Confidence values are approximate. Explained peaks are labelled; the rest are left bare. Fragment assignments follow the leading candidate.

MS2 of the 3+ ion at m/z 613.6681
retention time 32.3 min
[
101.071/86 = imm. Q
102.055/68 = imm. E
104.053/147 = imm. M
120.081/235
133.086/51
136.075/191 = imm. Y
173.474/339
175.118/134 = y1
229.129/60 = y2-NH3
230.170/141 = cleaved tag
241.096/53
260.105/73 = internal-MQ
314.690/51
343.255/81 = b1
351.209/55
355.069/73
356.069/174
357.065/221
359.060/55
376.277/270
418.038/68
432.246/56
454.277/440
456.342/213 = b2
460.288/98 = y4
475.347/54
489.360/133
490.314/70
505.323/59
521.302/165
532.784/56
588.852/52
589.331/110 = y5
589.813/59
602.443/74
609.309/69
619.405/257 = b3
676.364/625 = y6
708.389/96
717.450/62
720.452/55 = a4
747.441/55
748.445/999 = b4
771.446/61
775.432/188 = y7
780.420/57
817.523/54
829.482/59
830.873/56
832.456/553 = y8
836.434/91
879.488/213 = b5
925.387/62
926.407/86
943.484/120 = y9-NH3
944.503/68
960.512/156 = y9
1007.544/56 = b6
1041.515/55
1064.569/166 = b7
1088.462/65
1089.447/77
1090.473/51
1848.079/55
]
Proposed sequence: (tmt)-ILYEMQGVSETIAR - 99%
Theoretical neutral mass: 1837.9811 Da
Precursor error: +0.8 ppm
Explained intensity: 54%
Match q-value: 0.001
Protein match: Large ribosomal subunit protein uL16c (rpl16, P05726)
Protein positions: 102-115
Taxon: Chlamydomonas reinhardtii
Precursor neutral mass: 1837.982 Da

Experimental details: Taxonomy: Chlamydomonas reinhardtii. Cells grown in TAP or nitrogen-free TAP under continuous light at 25 °C; extracellular vesicles isolated from culture medium and proteins analysed by LC-MS/MS on an Orbitrap Fusion. Recorded for this sample: material: extracellular vesicles from culture medium. The protease used was trypsin. Fragmentation was carried out by HCD, with Orbitrap Fusion as the instrument.